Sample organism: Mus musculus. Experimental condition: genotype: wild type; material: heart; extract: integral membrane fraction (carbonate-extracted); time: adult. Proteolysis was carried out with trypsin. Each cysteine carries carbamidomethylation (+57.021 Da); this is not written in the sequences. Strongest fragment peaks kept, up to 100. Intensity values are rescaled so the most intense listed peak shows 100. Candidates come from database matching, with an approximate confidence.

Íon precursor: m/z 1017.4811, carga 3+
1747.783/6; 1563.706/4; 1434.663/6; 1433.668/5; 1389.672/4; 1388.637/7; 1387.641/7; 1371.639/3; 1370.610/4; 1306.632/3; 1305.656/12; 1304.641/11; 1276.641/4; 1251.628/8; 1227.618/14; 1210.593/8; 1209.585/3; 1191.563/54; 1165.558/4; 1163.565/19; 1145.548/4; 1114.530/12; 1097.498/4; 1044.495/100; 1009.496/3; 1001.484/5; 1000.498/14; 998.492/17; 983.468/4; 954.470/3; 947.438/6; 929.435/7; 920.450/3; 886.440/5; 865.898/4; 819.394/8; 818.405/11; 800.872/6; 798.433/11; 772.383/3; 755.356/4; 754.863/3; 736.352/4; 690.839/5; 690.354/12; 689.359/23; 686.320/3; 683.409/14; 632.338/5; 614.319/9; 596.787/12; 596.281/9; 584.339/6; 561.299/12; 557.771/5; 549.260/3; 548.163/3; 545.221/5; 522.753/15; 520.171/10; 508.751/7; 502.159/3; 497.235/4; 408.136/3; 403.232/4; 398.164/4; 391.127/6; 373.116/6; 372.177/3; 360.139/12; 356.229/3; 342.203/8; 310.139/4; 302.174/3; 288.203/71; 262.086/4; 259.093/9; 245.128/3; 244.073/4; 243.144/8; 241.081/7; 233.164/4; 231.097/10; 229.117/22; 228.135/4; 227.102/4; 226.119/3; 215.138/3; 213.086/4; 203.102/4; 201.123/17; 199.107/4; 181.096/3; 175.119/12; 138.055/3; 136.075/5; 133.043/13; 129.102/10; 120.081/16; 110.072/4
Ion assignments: y1 = 175.119; y2 = 288.203; y3 = 403.232; y5 = 561.299; y6 = 632.338; y7 = 689.359; y8 = 818.405; y9 = 947.438; y10 = 1044.495; y10++ = 522.753; y11 = 1191.563; y11++ = 596.281; y12 = 1304.641; y13 = 1433.668; b2 = 229.117; b3 = 342.203; b5 = 584.339; b6 = 683.409; b7 = 798.433; b9 = 1000.498; b10 = 1114.530; b10++ = 557.771; b11 = 1227.618; b11++ = 614.319; b12 = 1387.641; y9-H2O = 929.435; b9-NH3 = 983.468; b10-NH3 = 1097.498; b10-NH3++ = 549.260; b11-NH3 = 1210.593; b12-NH3 = 1370.610; b13-NH3++ = 736.352; b14-NH3++ = 800.872; a2 = 201.123; int. PT(+27.99)-CO = 199.107; int. TE-CO = 203.102; int. TE-H2O = 213.086; int. PT(+27.99) = 227.102; int. LN = 228.135; int. TE = 231.097; int. EE-H2O = 241.081; int. NK = 243.144; int. CT-H2O = 244.073; int. FP = 245.128; int. EE = 259.093; int. CT = 262.086; int. LNK = 356.229; int. TEE = 360.139; int. EEI = 372.177; int. CTE-H2O = 373.116; int. CTE = 391.127; int. CTEE = 520.171; imm. F = 120.081; imm. C(cam) = 133.043; y11++ isotope = 596.787; b12 isotope = 1388.637; y13 isotope = 1434.663
Leading candidate: DLLNKVDSDNLCTEEIFPT(+27.99)EGAGTDLR
How sure: 0.90
Modifications: formylation on T19
Error: +0.9 ppm
Bonds covered: 21 of 26
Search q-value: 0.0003
From protein: NADH-ubiquinone oxidoreductase 75 kDa subunit, mitochondrial (Ndufs1, Q91VD9)
Residues: 356-382
Species: Mus musculus
Stretches of unproven order: D1-L2, N4-K5, S8-D9, T13-E14, G23-T24